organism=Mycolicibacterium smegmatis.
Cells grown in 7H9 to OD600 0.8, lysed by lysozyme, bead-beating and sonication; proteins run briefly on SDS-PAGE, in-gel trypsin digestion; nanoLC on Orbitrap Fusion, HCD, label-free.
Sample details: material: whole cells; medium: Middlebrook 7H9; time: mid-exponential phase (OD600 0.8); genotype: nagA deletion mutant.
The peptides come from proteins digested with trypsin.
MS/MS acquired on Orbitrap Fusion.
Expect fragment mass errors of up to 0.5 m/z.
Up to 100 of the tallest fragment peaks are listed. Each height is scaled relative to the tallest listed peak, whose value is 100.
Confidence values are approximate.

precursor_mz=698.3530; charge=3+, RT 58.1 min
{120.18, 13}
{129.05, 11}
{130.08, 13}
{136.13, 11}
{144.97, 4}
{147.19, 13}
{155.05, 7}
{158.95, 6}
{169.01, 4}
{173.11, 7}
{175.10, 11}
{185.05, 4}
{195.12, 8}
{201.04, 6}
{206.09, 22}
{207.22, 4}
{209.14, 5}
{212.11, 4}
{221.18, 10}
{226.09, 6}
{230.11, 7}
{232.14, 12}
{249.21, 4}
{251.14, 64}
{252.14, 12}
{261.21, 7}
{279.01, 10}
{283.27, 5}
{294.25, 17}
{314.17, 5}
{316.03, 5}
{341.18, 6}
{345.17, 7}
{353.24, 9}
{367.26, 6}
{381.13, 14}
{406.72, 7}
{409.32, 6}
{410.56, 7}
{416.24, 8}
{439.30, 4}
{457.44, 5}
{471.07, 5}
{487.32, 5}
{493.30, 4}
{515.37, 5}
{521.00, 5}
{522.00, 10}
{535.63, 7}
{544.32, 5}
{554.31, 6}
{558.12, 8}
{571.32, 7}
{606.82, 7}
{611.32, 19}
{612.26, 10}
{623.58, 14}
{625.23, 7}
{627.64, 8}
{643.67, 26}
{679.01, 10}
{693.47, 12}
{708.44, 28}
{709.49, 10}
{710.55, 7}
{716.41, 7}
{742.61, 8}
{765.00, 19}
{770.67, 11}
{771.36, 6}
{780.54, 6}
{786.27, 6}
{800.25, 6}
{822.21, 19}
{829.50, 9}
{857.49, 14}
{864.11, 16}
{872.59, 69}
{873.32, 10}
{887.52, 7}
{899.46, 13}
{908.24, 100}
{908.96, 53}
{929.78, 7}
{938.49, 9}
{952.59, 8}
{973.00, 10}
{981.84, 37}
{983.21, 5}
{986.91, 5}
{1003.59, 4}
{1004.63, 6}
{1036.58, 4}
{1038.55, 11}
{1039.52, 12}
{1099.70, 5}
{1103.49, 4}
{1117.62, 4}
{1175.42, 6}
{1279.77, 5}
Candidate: MFATNLGIREDEATGAAAVR
Assignment confidence: 0.99
Formula: C88H145N27O30S
Theoretical neutral mass: 2092.0371 Da
Share of listed intensity explained: 38%
Cleavages seen: 14 of 19
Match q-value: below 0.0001
Source protein: Thymidylate synthase (MSMEG_2744, A0QVY9)
Residues: 165-184
Residues whose order the peaks leave open: G7-I8, E10-E12, A13-T14, A18-V19
Annotation: 175.10 y1 +R, 345.17 y3 +AV, 416.24 y4 +A, 487.32 y5 +A, 544.32 y6 +G, 716.41 y8 +AT, 623.58 y12²⁺, 708.44 y14²⁺ +GI, 765.00 y15²⁺ +L, 822.21 y16²⁺ +N, 872.59 y17²⁺ +T, 908.24 y18²⁺ +A, 981.84 y19²⁺ +F, 279.01 b2 +MF, 1004.63 b9, 261.21 b2-H2O, 251.14 a2, 120.18 immonium F